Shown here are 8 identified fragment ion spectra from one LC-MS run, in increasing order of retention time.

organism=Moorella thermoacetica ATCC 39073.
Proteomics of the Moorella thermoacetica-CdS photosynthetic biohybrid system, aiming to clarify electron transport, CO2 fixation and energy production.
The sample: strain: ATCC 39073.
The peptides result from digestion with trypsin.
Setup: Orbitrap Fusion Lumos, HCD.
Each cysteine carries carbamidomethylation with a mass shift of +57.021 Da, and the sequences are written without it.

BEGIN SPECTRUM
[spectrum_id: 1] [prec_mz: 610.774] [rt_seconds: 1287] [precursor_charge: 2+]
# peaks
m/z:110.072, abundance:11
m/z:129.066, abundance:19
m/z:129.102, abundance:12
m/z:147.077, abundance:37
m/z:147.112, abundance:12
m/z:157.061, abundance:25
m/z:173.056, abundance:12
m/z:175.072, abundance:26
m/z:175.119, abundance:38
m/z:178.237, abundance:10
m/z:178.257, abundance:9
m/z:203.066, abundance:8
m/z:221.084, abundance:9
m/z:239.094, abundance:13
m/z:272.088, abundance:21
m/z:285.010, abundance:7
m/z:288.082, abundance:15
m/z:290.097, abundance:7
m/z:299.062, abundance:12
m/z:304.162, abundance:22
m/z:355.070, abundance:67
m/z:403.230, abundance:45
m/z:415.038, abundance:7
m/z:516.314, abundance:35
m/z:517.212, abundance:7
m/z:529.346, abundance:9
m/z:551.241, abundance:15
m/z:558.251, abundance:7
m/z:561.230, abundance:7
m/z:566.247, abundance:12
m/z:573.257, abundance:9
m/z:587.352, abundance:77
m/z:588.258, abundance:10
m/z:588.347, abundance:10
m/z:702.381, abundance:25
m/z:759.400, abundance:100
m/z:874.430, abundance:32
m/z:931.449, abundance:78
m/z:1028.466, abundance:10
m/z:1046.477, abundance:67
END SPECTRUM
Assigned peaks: 175.119 -> y1, 304.162 -> y2, 403.230 -> y3, 516.314 -> y4, 587.352 -> y5, 702.381 -> y6, 759.400 -> y7, 874.430 -> y8, 931.449 -> y9, 1046.477 -> y10, 175.072 -> b2, 290.097 -> b3, 1028.466 -> y10-H2O, 558.251 -> y11-H2O++, 157.061 -> b2-H2O, 272.088 -> b3-H2O, 147.077 -> a2, 173.056 -> internal DG, 203.066 -> internal SD, 288.082 -> internal DGD
Sequence: SSDGDGDAIVER
ID confidence: confident
Share of listed intensity explained: 72%

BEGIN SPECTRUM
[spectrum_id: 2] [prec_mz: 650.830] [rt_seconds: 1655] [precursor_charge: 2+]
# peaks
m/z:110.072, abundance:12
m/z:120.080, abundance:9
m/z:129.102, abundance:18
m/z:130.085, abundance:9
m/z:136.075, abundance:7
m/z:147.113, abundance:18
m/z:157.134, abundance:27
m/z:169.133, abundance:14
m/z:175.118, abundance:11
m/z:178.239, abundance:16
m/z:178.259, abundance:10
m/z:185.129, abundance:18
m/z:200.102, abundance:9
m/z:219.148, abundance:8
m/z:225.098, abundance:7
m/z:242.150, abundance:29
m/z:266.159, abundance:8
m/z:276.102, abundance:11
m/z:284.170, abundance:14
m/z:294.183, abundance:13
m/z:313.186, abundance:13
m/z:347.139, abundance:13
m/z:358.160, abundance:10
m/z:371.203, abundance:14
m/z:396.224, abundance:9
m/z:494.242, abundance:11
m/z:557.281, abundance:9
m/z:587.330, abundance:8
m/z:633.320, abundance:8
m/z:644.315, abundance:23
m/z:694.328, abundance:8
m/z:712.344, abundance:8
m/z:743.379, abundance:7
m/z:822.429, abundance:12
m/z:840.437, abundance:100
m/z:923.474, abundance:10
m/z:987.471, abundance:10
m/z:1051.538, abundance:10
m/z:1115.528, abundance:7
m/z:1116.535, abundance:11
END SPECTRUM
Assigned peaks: 147.113 -> y1, 284.170 -> y2, 371.203 -> y3, 644.315 -> y5, 840.437 -> y7, 987.471 -> y8, 494.242 -> y8++, 1115.528 -> y10, 185.129 -> b2, 242.150 -> b3, 313.186 -> b4, 557.281 -> b6, 743.379 -> b8, 129.102 -> y1-H2O, 130.085 -> y1-NH3, 266.159 -> y2-H2O, 822.429 -> y7-H2O, 923.474 -> y8-CH4SO, 1051.538 -> y10-CH4SO, 396.224 -> b5-CH4SO, 157.134 -> a2, 200.102 -> internal AGA, 225.098 -> internal SH, 276.102 -> internal GAM[Oxidation], 347.139 -> internal AGAM[Oxidation], 694.328 -> internal PVSWSH, 110.072 -> H immonium, 1116.535 -> y10 13C
Sequence: LAGAM[Oxidation]PVSWSHK picked at isotope +1
ID confidence: fairly confident
Share of listed intensity explained: 79%

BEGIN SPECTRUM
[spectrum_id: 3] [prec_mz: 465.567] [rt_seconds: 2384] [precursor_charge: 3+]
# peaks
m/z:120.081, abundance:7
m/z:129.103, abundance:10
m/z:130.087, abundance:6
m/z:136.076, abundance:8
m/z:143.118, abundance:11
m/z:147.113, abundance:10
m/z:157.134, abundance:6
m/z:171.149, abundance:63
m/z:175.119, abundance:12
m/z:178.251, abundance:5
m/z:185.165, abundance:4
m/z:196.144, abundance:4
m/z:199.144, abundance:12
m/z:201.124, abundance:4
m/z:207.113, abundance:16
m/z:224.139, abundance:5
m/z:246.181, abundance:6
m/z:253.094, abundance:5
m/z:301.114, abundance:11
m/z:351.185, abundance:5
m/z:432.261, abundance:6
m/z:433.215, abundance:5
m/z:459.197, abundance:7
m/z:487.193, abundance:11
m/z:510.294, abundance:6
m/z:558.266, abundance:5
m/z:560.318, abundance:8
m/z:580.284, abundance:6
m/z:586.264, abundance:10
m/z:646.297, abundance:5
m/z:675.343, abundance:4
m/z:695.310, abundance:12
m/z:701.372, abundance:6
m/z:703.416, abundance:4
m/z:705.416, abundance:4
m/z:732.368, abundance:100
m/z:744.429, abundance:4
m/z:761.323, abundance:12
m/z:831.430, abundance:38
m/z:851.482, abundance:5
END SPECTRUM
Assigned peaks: 175.119 -> y1, 851.482 -> y7, 510.294 -> y9++
Sequence: EDMPAGLQQHLR
ID confidence: fairly confident
Share of listed intensity explained: 5%
Another precursor seems to contribute: VVGDQWVK (2+, m/z 465.76): 147.113 -> y1, 199.144 -> b2, 246.181 -> y2, 432.261 -> y3, 560.318 -> y4, 675.343 -> y5, 732.368 -> y6

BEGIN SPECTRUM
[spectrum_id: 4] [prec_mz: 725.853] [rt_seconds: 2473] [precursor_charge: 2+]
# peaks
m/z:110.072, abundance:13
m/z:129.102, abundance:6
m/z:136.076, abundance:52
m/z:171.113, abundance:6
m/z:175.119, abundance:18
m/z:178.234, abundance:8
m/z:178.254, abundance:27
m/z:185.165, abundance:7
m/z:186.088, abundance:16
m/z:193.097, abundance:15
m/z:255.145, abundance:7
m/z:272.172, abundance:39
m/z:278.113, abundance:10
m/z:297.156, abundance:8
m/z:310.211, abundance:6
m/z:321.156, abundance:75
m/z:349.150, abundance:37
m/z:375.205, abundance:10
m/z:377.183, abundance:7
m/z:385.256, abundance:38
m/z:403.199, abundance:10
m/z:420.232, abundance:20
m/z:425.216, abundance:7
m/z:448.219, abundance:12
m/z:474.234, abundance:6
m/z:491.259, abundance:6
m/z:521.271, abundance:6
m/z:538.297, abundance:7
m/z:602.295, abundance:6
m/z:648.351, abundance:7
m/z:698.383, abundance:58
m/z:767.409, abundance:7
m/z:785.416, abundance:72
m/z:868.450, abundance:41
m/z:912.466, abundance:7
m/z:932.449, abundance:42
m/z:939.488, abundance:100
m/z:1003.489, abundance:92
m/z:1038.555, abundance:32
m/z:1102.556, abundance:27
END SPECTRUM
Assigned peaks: 175.119 -> y1, 272.172 -> y2, 385.256 -> y3, 698.383 -> y6, 785.416 -> y7, 932.449 -> y8, 1003.489 -> y9, 1102.556 -> y10, 186.088 -> b3, 349.150 -> b4, 448.219 -> b5, 255.145 -> y2-NH3, 767.409 -> y7-H2O, 868.450 -> y8-CH4SO, 939.488 -> y9-CH4SO, 1038.555 -> y10-CH4SO, 602.295 -> b7-CH4SO, 321.156 -> a4, 171.113 -> internal VA, 278.113 -> internal GGY, 377.183 -> internal GGYV, 136.076 -> Y immonium
Sequence: AGGYVAM[Oxidation]SPTDIPR
ID confidence: confident
Share of listed intensity explained: 82%

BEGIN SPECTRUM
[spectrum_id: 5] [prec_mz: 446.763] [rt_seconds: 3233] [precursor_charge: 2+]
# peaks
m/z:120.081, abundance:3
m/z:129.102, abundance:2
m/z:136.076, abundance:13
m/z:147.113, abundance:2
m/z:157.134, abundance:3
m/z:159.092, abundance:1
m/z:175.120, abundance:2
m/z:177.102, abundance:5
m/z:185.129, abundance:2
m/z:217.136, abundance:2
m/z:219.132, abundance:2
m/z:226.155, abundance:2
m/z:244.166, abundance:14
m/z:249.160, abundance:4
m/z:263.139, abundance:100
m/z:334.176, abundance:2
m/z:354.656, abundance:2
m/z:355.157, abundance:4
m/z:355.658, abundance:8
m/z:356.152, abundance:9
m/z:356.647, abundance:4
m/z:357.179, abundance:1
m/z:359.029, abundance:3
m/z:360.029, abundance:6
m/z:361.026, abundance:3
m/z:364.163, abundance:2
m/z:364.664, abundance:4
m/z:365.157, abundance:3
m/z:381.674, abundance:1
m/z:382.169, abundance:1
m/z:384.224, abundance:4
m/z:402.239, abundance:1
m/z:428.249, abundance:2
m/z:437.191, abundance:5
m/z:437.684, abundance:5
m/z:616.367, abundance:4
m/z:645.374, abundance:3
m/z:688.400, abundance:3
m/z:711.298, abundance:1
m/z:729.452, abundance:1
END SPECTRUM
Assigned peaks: 147.113 -> y1, 616.367 -> y5, 729.452 -> y6, 129.102 -> y1-H2O, 249.160 -> a2, 136.076 -> Y immonium
Sequence: YLLENLK
ID confidence: fairly confident
Share of listed intensity explained: 11%

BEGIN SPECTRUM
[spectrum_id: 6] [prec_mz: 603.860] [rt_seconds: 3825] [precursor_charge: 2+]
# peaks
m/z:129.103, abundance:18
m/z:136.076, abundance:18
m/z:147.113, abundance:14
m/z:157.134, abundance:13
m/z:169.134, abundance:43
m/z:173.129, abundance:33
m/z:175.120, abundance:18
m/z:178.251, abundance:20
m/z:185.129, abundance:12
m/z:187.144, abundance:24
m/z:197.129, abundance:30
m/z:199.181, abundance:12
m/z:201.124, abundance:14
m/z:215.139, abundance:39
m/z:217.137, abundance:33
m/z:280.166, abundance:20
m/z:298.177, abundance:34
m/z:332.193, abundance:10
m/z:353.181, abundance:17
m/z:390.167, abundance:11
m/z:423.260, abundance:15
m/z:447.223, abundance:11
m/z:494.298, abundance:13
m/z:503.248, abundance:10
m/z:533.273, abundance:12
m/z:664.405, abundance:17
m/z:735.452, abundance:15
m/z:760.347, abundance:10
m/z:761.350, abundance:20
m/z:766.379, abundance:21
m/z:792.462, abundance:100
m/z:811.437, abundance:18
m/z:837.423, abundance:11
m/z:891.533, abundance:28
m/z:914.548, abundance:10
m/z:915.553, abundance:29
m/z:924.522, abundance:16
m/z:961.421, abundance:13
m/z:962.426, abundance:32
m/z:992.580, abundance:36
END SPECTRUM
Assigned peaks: 147.113 -> y1, 423.260 -> y3, 494.298 -> y4, 664.405 -> y6, 792.462 -> y8, 891.533 -> y9, 992.580 -> y10, 215.139 -> b2, 129.103 -> y1-H2O, 197.129 -> b2-H2O, 298.177 -> b3-H2O, 187.144 -> a2, 173.129 -> internal TV-CO, 201.124 -> internal TV, 136.076 -> Y immonium
Sequence: LTTVGAAVAYIK
ID confidence: confident
Share of listed intensity explained: 49%

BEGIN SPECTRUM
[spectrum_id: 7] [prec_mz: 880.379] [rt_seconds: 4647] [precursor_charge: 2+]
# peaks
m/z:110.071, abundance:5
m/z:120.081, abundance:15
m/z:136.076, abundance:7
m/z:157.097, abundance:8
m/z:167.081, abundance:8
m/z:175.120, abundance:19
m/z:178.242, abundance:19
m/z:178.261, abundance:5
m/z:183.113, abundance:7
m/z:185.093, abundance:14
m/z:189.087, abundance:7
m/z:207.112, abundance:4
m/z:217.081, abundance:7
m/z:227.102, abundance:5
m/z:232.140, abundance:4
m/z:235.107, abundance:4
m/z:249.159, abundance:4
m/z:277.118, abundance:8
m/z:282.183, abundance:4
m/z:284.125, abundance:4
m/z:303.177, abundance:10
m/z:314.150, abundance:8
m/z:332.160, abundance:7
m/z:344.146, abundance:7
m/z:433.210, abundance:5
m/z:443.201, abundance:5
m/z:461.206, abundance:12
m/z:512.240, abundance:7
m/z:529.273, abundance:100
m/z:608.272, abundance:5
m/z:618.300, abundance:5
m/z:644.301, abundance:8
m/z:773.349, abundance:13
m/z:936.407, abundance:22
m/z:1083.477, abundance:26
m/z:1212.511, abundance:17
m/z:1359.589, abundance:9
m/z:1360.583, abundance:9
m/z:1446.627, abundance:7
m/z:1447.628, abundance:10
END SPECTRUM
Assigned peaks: 175.120 -> y1, 232.140 -> y2, 303.177 -> y3, 529.273 -> y5, 644.301 -> y6, 773.349 -> y7, 936.407 -> y8, 1083.477 -> y9, 1212.511 -> y10, 1359.589 -> y11, 1446.627 -> y12, 217.081 -> b2, 512.240 -> y5-NH3, 189.087 -> a2, 157.097 -> internal PS-CO, 167.081 -> internal PS-H2O, 185.093 -> internal PS, 207.112 -> internal SF-CO, 227.102 -> internal EP, 235.107 -> internal SF, 277.118 -> internal FE, 314.150 -> internal PSF-H2O, 332.160 -> internal PSF, 461.206 -> internal EPSF, 608.272 -> internal PSFEF, 120.081 -> F immonium, 136.076 -> Y immonium, 1360.583 -> y11 13C, 1447.628 -> y12 13C
Sequence: SEPSFEFYEDPEAGR
ID confidence: confident
Share of listed intensity explained: 85%

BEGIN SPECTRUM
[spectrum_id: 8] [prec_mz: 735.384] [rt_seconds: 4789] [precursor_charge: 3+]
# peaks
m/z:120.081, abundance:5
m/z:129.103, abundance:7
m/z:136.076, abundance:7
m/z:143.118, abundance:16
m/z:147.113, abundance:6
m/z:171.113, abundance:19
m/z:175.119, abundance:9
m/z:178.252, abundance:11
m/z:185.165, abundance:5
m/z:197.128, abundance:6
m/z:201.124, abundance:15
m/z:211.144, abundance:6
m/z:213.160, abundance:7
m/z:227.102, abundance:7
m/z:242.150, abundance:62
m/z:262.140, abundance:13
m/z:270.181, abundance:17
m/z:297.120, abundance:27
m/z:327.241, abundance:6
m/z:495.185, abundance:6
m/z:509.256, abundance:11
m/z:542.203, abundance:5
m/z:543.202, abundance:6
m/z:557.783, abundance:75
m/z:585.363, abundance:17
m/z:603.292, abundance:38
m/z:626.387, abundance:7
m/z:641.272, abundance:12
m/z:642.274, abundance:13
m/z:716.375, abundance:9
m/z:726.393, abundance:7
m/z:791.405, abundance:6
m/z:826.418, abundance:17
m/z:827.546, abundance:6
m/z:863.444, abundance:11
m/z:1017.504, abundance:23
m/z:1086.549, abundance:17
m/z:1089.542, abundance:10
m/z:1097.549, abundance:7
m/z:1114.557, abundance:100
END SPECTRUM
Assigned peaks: 175.119 -> y1, 603.292 -> y5, 716.375 -> y6, 863.444 -> y7, 1089.542 -> y9, 626.387 -> b6, 120.081 -> F immonium
Sequence: KGDILVTTETGPEFLPAMER
ID confidence: fairly confident
Share of listed intensity explained: 14%; From protein: Pyruvate kinase (Moth_1867, Q2RHC2); Protein's organism: Moorella thermoacetica